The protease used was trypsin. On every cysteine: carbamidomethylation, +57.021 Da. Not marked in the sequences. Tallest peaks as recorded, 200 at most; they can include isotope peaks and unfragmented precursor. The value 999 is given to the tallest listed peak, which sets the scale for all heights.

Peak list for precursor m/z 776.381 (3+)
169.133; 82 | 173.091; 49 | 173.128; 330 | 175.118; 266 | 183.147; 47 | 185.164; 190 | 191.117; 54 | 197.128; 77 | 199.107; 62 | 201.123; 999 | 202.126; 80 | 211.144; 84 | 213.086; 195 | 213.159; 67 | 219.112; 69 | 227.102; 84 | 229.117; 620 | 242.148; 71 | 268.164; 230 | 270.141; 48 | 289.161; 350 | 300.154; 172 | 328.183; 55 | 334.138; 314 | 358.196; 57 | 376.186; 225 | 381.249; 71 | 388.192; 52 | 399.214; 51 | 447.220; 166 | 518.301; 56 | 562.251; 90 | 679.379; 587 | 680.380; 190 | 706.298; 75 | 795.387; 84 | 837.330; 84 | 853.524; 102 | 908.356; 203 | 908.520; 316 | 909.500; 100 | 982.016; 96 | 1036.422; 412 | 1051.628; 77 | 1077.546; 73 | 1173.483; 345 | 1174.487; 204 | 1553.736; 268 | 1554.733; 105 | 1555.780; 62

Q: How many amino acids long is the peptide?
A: The peptide has 21 residues.

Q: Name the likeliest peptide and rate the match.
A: DLFADLVPVALHQAMAACDNR
Certainty: firm, 99%

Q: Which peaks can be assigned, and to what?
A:
169.133	internal VP-CO
175.118	y(1)
185.164	internal LV-CO
191.117	internal FA-CO
197.128	internal VP
201.123	a(2)
202.126	a(2) isotope
213.159	internal LV
219.112	internal FA
229.117	b(2)
268.164	internal PVA
289.161	y(2)
300.154	internal ADL
334.138	internal FAD
376.186	b(3)
381.249	internal PVAL
447.220	b(4)
562.251	b(5)
706.298	y(6)
837.330	y(7)
908.356	y(8)
1036.422	y(9)
1173.483	y(10)
1174.487	y(10) isotope
1553.736	y(14)
1554.733	y(14) isotope

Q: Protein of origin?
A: AAEL011271-PA (AaeL_AAEL011271, A0A1S4FT68, Aedes aegypti), residues 355 to 375.